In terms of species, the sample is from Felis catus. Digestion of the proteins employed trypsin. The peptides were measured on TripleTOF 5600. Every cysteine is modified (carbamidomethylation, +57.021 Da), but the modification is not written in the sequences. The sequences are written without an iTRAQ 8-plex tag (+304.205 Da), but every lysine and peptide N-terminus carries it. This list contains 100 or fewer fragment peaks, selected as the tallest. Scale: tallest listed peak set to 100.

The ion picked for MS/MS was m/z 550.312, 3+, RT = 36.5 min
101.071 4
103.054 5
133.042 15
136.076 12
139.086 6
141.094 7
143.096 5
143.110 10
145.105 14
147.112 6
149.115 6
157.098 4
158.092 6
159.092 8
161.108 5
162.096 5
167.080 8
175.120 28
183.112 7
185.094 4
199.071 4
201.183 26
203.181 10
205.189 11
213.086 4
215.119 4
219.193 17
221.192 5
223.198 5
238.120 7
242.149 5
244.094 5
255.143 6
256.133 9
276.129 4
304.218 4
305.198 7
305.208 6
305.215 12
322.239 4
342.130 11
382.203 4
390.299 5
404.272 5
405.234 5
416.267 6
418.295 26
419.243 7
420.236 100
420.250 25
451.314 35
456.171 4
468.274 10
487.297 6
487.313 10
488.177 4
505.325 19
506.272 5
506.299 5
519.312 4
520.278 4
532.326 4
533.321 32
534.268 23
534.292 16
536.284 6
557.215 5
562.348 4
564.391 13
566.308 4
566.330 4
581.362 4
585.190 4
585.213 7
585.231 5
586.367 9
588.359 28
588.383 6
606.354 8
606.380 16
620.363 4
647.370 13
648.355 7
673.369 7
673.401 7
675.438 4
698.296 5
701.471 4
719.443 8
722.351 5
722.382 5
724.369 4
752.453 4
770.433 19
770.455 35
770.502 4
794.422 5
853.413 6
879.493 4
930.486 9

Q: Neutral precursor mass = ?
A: 1647.914 Da, which is the difference m/z − 1.00728 multiplied by 3.

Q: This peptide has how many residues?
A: The peptide has 12 residues.

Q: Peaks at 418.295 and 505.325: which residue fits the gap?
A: The peaks are 87.030 apart, matching serine (S) with residue mass 87.032.

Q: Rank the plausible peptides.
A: LSTLCPSAVLQR
Probability: 99%
Other candidates: none close

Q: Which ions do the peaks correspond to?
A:
101.071,Imm-Q
133.042,Imm-C(cam)
158.092,y1-NH3
175.120,y1
305.215,tag ion
390.299,a1
416.267,y3
418.295,b1
487.313,b2-H2O
505.325,b2
586.367,y5
606.380,b3
673.401,y6
752.453,y7-H2O
770.455,y7
879.493,b5
930.486,y8

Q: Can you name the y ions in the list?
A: y1, y3, y5, y6, y7 and y8.

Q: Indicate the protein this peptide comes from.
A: TATA-binding protein interacting (TIP20) domain-containing protein (CAND1, A0ABI7XIP5), residues 1130 to 1141.